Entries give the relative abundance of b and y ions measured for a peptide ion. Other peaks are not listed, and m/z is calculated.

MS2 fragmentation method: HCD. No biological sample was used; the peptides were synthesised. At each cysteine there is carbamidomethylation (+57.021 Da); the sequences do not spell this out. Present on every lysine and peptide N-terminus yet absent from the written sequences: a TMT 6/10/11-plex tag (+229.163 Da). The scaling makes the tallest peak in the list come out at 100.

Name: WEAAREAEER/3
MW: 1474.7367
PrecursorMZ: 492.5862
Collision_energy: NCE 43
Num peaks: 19
175.12 100 y_1
304.16 89 y_2
395.20 2 y_6^2
416.25 25 b_1
422.24 11 b_5^2
430.71 3 y_7^2
433.20 10 y_3
466.23 14 y_8^2
486.76 8 b_6^2
504.24 28 y_4
522.28 7 b_7^2
530.75 4 y_9^2
545.29 56 b_2
586.80 13 b_8^2
616.33 27 b_3
633.28 22 y_5
651.32 6 b_9^2
687.37 11 b_4
860.42 1 y_7

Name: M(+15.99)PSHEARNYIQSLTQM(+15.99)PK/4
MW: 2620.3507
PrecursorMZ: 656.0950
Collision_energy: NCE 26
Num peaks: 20
237.17 14 y_2^2
310.69 5 y_3^2
374.71 5 y_4^2
376.28 5 y_1
425.24 5 y_5^2
473.33 100 y_2
524.93 5 b_11^3
553.94 24 b_12^3
591.64 5 b_13^3
620.36 19 y_3
625.32 19 b_14^3
668.01 14 b_15^3
717.02 33 b_16^3
722.86 10 b_10^2
748.42 5 y_4
786.89 10 b_11^2
830.41 14 b_12^2
886.95 19 b_13^2
937.48 14 b_14^2
1001.50 5 b_15^2

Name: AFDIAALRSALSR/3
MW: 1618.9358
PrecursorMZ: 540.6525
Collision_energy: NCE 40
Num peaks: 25
175.12 46 y_1
262.15 6 y_2
301.21 12 b_1
345.21 2 y_6^2
375.24 6 y_3
401.75 3 y_7^2
437.27 3 y_8^2
446.27 10 y_4
448.28 10 b_2
472.79 4 y_9^2
529.33 98 y_10^2
533.30 36 y_5
544.33 10 b_8^2
563.30 100 b_3
586.84 4 y_11^2
587.84 6 b_9^2
623.36 16 b_10^2
660.38 12 y_12^2
676.39 34 b_4
679.90 11 b_11^2
689.41 1 y_6
723.42 16 b_12^2
747.42 26 b_5
818.46 16 b_6
931.55 5 b_7

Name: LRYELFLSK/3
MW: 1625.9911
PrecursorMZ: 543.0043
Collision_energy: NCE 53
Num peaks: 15
250.18 60 b_2^2
331.71 9 b_3^2
343.25 52 b_1
376.28 48 y_1
396.23 83 b_4^2
452.78 12 b_5^2
463.31 100 y_2
499.36 18 b_2
526.31 4 b_6^2
576.39 30 y_3
662.42 4 b_3
723.46 8 y_4
791.46 31 b_4
904.55 8 b_5
1051.61 4 b_6

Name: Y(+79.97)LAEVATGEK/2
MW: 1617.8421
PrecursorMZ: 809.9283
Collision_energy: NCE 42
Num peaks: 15
376.28 60 y_1
473.20 100 b_1
505.32 13 y_2
562.34 33 y_3
586.28 41 b_2
657.32 39 b_3
663.39 29 y_4
734.42 28 y_5
786.36 63 b_4
833.49 12 y_6
885.43 20 b_5
956.47 9 b_6
962.54 6 y_7
1033.57 6 y_8
1146.66 4 y_9

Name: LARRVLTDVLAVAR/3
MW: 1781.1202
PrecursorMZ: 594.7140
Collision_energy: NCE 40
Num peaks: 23
175.12 100 y_1
246.16 5 y_2
343.25 9 b_1
345.22 5 y_3
363.75 6 b_4^2
414.29 3 b_2
416.26 10 y_4
469.83 3 b_6^2
520.35 3 b_7^2
529.35 17 y_5
577.86 65 b_8^2
606.87 8 y_11^2
627.40 11 b_9^2
628.41 43 y_6
683.94 18 b_10^2
684.93 5 y_12^2
719.46 26 b_11^2
720.44 8 y_13^2
743.44 9 y_7
768.99 8 b_12^2
844.49 18 y_8
957.57 8 y_9
1056.64 5 y_10

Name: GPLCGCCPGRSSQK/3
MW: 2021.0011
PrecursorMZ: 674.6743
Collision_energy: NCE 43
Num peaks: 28
287.19 100 b_1
376.28 76 y_1
384.24 19 b_2
417.75 4 y_5^2
446.26 2 y_6^2
494.79 25 y_7^2
497.33 73 b_3
504.33 22 y_2
574.81 8 y_8^2
591.37 34 y_3
654.82 5 y_9^2
657.36 43 b_4
672.81 12 b_10^2
678.40 64 y_4
683.33 11 y_10^2
714.38 34 b_5
763.35 15 y_11^2
819.89 5 y_12^2
823.87 4 b_13^2
868.42 15 y_13^2
874.41 24 b_6
988.57 10 y_7
1034.44 17 b_7
1148.60 3 y_8
1188.52 4 b_9
1365.66 5 y_10
1525.69 3 y_11
1638.77 2 y_12

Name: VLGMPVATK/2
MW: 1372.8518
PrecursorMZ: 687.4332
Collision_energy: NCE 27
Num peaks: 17
329.24 61 b_1
372.74 4 y_5^2
376.28 19 y_1
442.32 43 b_2
477.32 14 y_2
499.34 26 b_3
523.32 2 y_8^2
548.36 14 y_3
630.38 90 b_4
647.43 4 y_4
744.48 100 y_5
826.51 5 b_6
875.52 8 y_6
897.54 5 b_7
932.54 27 y_7
998.59 4 b_8
1045.63 26 y_8